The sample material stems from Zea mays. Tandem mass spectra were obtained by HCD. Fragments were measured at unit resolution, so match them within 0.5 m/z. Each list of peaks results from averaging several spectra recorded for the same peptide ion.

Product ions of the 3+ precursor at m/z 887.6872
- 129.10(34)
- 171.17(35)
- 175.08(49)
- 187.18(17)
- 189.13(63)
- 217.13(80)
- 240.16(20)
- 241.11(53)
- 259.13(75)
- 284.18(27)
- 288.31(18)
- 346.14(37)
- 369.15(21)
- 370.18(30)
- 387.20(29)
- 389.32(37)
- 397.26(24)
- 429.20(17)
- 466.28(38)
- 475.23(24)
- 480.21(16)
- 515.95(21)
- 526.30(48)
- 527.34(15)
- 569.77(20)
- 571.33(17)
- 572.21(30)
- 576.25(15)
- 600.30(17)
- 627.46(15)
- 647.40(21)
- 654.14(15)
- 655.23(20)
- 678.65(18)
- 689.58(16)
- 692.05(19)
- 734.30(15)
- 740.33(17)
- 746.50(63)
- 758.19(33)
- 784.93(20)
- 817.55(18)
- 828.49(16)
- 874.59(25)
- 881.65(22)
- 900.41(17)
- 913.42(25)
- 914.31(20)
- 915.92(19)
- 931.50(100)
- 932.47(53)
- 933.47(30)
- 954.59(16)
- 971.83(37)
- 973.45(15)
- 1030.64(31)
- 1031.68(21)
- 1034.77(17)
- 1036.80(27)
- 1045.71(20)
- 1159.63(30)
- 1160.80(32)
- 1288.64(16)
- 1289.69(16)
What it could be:
* SEEEEES[Phospho]SEEQEEVGQGYHTIR [moderate]
* SEEEEESS[Phospho]EEQEEVGQGYHTIR [very low]
Source protein: Globulin-1 S allele (GLB1, P15590)
Residues: 401-422
Marked peaks, taking the likeliest candidate: y1 at 175.08, a2 at 189.13, b2 at 217.13, y2 at 288.31, b3 at 346.14, y3 at 389.32, y8(2+) at 466.28, b4 at 475.23, y9(2+) or y13(3+) at 515.95, y4 at 526.30, y4 13C at 527.34, a5 at 576.25, y6 at 746.50, y7 at 874.59, y15(2+) at 881.65, b7 at 900.41, y8-18 at 913.42, y16-98(2+) at 915.92, y8 at 931.50, y8 13C at 932.47, y9 at 1030.64, y9 13C at 1031.68, y10 at 1159.63, y11 at 1288.64, y11 13C at 1289.69